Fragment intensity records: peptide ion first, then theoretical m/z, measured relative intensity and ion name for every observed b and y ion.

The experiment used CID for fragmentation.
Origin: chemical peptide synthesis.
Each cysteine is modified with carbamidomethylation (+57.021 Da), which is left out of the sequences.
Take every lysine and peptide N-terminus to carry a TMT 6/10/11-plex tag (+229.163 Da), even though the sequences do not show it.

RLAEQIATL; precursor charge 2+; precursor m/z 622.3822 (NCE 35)
(233.150,100) y2 | (304.187,10) y3 | (350.221,120) b4(2+)
(386.271,30) b1 | (414.250,450) b5(2+) | (470.793,519) b6(2+)
(499.355,60) b2 | (506.311,999) b7(2+) | (545.329,30) y5
(556.835,679) b8(2+) | (570.393,50) b3 | (699.435,140) b4
(827.494,160) b5 | (940.578,180) b6 | (1011.615,320) b7
(1112.662,20) b8

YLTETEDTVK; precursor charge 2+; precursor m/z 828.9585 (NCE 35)
(376.276,709) y1 | (393.234,310) b1 | (475.344,100) y2
(506.318,330) b2 | (576.392,999) y3 | (607.365,160) b3
(691.419,250) y4 | (736.408,310) b4 | (837.456,90) b5
(921.509,310) y6 | (966.498,190) b6 | (1050.552,170) y7
(1081.525,919) b7 | (1151.599,390) y8 | (1182.573,110) b8
(1264.683,350) y9 | (1281.641,659) b9

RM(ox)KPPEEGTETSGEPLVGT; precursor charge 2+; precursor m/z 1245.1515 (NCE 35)
(486.292,30) y5 | (815.437,10) b10(2+) | (890.565,30) b3
(937.988,10) b13(2+) | (1002.509,100) b14(2+) | (1107.578,100) b16(2+)
(1147.548,20) y12 | (1157.112,210) b17(2+) | (1185.622,70) b18(2+)
(1213.713,999) b6 | (1276.590,10) y13 | (1342.755,40) b7
(1599.738,50) y16 | (1629.867,20) b10

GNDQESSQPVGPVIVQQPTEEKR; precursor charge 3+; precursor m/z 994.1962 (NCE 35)
(331.213,30) y3(2+) | (395.735,10) y4(2+) | (401.235,50) b2
(494.785,150) y6(2+) | (516.262,559) b3 | (532.377,160) y2
(622.843,80) y8(2+) | (644.320,140) b4 | (661.419,100) y3
(672.378,180) y9(2+) | (773.363,300) b5 | (778.454,20) y11(2+)
(790.462,50) y4 | (826.980,220) y12(2+) | (855.491,20) y13(2+)
(860.395,150) b6 | (891.510,30) y5 | (905.025,20) y14(2+)
(947.427,140) b7 | (953.552,569) y15(2+) | (1075.485,999) b8
(1116.621,140) y7 | (1169.134,40) y19(2+) | (1172.538,40) b9
(1244.680,290) y8 | (1271.607,549) b10 | (1290.677,30) y21(2+)
(1328.628,280) b11 | (1343.748,320) y9 | (1403.735,150) b22(2+)
(1456.832,140) y10 | (1524.749,80) b13 | (1555.901,40) y11
(1637.833,60) b14 | (1652.953,100) y12 | (1709.975,170) y13
(1736.902,40) b15 | (1809.043,20) y14 | (1864.960,40) b16
(1906.096,70) y15 | (1993.019,50) b17